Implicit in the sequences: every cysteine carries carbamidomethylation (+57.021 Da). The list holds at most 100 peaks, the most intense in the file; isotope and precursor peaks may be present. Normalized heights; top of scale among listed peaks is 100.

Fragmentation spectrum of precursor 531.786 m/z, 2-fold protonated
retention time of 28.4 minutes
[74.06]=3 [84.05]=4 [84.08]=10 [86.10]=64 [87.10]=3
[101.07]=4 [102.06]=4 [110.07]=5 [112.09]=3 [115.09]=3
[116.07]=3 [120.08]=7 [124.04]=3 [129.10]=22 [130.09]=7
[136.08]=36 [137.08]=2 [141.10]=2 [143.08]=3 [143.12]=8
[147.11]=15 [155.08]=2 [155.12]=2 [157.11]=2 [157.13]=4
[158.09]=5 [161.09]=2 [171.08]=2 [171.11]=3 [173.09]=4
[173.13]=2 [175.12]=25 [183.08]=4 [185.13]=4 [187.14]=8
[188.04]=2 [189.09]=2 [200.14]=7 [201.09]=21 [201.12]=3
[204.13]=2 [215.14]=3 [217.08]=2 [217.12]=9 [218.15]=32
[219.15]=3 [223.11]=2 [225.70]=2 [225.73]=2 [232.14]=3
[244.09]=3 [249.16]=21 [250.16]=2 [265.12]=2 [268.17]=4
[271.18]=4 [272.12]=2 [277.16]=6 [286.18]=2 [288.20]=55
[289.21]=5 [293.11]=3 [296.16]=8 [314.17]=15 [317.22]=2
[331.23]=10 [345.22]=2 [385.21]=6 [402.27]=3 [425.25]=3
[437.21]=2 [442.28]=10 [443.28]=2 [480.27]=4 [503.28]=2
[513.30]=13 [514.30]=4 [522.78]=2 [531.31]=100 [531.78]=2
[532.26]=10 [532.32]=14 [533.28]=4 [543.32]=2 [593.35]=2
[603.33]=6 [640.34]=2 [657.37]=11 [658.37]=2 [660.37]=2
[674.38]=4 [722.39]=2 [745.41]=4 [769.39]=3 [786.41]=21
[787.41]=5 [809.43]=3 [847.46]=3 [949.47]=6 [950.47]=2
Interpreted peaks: 175.12 is y1; 288.20 is y2; 345.22 is y3; 442.28 is y4; 543.32 is y5; 657.37 is y6; 786.41 is y7; 949.47 is y8; 277.16 is b2; 157.11 is y1-H2O; 158.09 is y1-NH3; 271.18 is y2-NH3; 425.25 is y4-NH3; 640.34 is y6-NH3; 769.39 is y7-NH3; 249.16 is a2; 522.78 is prec-H2O++; 531.78 is prec++; 143.12 is int. GL-CO; 155.08 is int. PG; 171.11 is int. GL; 244.09 is int. EN; 265.12 is int. YE-CO; 268.17 is int. PGL; 293.11 is int. YE; 74.06 is immonium T; 84.05 is immonium E-H2O; 86.10 is immonium L/I; 102.06 is immonium E; 112.09 is immonium R-NH3; 136.08 is immonium Y; 87.10 is immonium L/I iso1; 137.08 is immonium Y iso1; 250.16 is a2 iso1; 289.21 is y2 iso1; 443.28 is y4 iso1; 658.37 is y6 iso1; 787.41 is y7 iso1; 950.47 is y8 iso1
Ranking:
1) IYENTPGLR, 99%
Mods: none
Calculated mass: 1061.5506 Da
Bond coverage: 8 of 8
Protein: FAD-binding oxidoreductase (OGH68_26775, A0ABY6IDA9)

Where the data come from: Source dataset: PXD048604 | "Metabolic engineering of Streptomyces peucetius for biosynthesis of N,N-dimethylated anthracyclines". The sample comes from Streptomyces peucetius subsp. caesius. Protein digestion was performed with trypsin. MS instrument: Q Exactive HF | fragmentation: HCD.